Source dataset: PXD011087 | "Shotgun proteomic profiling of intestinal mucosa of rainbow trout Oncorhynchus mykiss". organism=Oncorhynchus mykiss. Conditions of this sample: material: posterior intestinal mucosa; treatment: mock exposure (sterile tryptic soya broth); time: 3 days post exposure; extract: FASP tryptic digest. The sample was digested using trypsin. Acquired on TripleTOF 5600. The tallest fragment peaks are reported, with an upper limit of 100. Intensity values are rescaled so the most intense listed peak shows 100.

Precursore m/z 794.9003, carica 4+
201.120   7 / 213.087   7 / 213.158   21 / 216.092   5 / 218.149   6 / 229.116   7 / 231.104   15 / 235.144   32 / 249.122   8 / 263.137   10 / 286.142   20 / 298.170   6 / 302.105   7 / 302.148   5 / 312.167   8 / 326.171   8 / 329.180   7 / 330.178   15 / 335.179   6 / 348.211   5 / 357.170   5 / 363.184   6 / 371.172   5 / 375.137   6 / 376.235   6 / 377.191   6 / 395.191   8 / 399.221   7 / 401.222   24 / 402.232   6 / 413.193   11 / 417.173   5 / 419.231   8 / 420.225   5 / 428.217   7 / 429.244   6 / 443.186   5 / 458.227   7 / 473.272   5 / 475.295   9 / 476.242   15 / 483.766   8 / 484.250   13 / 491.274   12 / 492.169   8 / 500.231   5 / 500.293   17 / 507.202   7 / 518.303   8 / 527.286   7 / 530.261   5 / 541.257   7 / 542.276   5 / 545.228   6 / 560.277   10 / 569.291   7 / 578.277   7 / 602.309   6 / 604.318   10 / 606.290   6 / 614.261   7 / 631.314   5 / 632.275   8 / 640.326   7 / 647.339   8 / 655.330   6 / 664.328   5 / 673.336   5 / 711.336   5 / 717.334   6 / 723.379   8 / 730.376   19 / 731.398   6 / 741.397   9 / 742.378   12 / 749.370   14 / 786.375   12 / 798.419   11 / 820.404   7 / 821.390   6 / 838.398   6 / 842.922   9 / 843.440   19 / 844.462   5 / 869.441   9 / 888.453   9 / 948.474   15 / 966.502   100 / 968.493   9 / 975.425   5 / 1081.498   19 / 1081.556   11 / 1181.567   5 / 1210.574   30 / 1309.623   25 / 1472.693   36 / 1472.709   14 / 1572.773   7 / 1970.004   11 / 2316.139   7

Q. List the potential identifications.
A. {"AVFTVETISAGMGEVLVYVEDPAGHKEEAK": "near certain, 99%"}

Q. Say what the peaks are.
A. 966.502 [y9], 1210.574 [y11], 1309.623 [y12], 401.222 [b4-18], 286.142 [int GEV], 730.376 [b7-18], 500.293 [b5-18], 948.474 [y9-18], 476.242 [y4], 1472.709 [y13], 491.274 [int PAGHK], 786.375 [y14^2], 1970.004 [y18], 798.419 [y7], 604.318 [y5], 869.441 [y8], 741.397 [y6], 842.922 [y15^2], 475.295 [int VLVY], 518.303 [b5], 419.231 [b4], 647.339 [b6], 723.379 [y6-18], 458.227 [y4-18], 2316.139 [y22], 329.180 [y3-18], 541.257 [y10^2], 201.120 [y2-17], 655.330 [y12^2], 375.137 [int GMGE], 218.149 [y2]